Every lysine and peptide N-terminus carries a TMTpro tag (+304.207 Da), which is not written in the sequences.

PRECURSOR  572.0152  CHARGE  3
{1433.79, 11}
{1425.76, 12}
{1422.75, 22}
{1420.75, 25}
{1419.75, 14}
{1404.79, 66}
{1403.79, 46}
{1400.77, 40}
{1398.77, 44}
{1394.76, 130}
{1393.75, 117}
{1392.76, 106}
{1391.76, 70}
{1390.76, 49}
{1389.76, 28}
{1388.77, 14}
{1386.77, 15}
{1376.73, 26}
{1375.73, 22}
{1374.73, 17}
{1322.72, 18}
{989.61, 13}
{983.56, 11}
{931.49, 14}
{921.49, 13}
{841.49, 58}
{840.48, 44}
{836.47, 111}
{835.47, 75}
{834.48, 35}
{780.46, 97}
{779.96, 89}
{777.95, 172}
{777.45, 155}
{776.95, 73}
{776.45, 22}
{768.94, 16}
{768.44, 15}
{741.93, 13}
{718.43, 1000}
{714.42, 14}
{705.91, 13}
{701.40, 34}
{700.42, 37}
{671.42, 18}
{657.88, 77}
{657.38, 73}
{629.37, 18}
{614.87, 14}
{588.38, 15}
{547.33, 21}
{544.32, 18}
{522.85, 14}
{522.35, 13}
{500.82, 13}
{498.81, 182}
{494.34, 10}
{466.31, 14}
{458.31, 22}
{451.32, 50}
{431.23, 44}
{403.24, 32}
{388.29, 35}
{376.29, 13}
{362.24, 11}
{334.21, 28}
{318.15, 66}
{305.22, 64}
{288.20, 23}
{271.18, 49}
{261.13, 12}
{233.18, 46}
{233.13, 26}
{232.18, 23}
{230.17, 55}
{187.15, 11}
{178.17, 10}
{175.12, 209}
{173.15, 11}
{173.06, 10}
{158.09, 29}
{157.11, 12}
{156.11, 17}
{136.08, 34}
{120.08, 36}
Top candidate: GKSDPYGIIR (confidence 99%)
Elemental formula: C65[13C]14H130N16[15N]4O21
Taxon: Mus musculus
Neutral mass: 1713.024 Da
Order not shown by the fragments: K2-D4
Fragment matches:
175.12	y1
288.20	y2
458.31	y4
718.43	y6
362.24	b1
498.81	b4++
547.33	b5++
657.38	b7++
157.11	y1-H2O
158.09	y1-NH3
271.18	y2-NH3
701.40	y6-NH3
318.15	internal PYG
431.23	internal PYGI
544.32	internal PYGII
136.08	imm(Y)
305.22	intact tag
657.88	b7++ isotope

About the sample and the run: The sample under study is from Mus musculus. Peptides were produced with trypsin as the protease. Instrument used: Orbitrap Exploris 480. Fragmentation used: HCD.